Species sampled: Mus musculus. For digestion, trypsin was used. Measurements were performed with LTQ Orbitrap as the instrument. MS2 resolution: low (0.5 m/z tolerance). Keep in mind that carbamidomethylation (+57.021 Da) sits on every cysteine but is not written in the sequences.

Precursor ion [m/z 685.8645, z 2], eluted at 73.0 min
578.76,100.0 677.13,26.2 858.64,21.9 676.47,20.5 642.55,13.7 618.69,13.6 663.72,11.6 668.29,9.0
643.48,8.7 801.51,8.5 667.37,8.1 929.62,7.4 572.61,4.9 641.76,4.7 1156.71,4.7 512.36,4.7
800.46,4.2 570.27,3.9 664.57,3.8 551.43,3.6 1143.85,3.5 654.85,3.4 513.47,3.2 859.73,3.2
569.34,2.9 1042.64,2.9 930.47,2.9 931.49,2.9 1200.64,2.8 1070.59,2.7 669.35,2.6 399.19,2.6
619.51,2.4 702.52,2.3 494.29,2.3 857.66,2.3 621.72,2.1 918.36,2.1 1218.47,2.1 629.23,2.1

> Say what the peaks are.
{"800.46": "y6+", "1156.71": "y9+", "578.76": "y9++", "1218.47": "b10+", "1042.64": "y8-NH3+", "1070.59": "b9-NH3+", "1200.64": "b10-H2O+", "677.13": "precursor-H2O++"}

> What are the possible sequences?
LTPQMFQQLMK(+6) (firm, 99%)